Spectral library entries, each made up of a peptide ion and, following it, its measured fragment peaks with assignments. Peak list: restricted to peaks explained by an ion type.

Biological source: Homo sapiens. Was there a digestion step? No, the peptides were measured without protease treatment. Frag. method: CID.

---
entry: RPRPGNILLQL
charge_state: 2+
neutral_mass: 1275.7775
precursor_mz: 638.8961
x: [242.149, 254.160, 351.213, 444.263, 452.776, 500.805, 509.318, 564.836, 573.346, 661.353, 774.435, 867.530, 887.518, 1000.596, 1017.622, 1023.621, 1120.677]
abundance: [69, 269, 66, 159, 166, 136, 372, 205, 999, 64, 160, 239, 329, 228, 69, 346, 310]
ion: ["y2-H2O", "b2", "int. PRP", "b8-NH3++", "b8++", "b9-NH3++", "b9++", "b10-NH3++", "b10++", "b6-NH3", "b7-NH3", "y8", "b8-NH3", "b9-NH3", "b9", "y9", "y10"]
Certainty: secure, 99%

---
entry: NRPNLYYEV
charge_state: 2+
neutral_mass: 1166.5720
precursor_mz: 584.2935
x: [229.117, 247.128, 271.150, 293.112, 410.191, 461.233, 517.242, 525.752, 595.330, 758.391, 897.437, 921.454, 1050.499]
abundance: [143, 55, 51, 165, 76, 75, 205, 999, 217, 349, 128, 424, 69]
ion: ["y2-H2O", "y2", "b2", "int. YE", "y3", "b7++", "b8-NH3++", "b8++", "b5", "b6", "y7", "b7", "b8"]
Certainty: secure, 99%